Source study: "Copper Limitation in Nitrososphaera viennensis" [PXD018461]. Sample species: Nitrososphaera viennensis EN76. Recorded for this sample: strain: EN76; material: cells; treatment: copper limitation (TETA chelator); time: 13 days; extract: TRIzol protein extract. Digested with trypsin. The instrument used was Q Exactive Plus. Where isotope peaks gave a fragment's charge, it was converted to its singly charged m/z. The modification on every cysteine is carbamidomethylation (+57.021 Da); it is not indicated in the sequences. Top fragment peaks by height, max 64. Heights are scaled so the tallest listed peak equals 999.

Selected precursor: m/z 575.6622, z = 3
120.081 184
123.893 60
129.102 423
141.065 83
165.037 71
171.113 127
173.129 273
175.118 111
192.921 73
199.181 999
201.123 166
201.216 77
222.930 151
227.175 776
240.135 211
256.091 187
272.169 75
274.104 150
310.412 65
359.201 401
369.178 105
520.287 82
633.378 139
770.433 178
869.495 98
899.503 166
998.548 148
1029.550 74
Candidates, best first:
  ILLSATQEVHLLMTR (confidence 99%)
Mods: none
Molecular formula: C76H133N21O22S
Error: -0.4 ppm
Share of listed intensity explained: 53%
Organism: Nitrososphaera viennensis
Order not fixed by the main ion series: L3-Q7, L12-T14
Labelled peaks:
120.081 184 n/a
123.893 60 n/a
129.102 423 n/a
141.065 83 n/a
165.037 71 n/a
171.113 127 n/a
173.129 273 internal LS-CO
175.118 111 y1
192.921 73 n/a
199.181 999 a2
201.123 166 internal LS
201.216 77 n/a
222.930 151 n/a
227.175 776 b2
240.135 211 n/a
256.091 187 n/a
272.169 75 n/a
274.104 150 n/a
310.412 65 n/a
359.201 401 n/a
369.178 105 n/a
520.287 82 y4
633.378 139 y5
770.433 178 y6
869.495 98 y7
899.503 166 n/a
998.548 148 y8
1029.550 74 n/a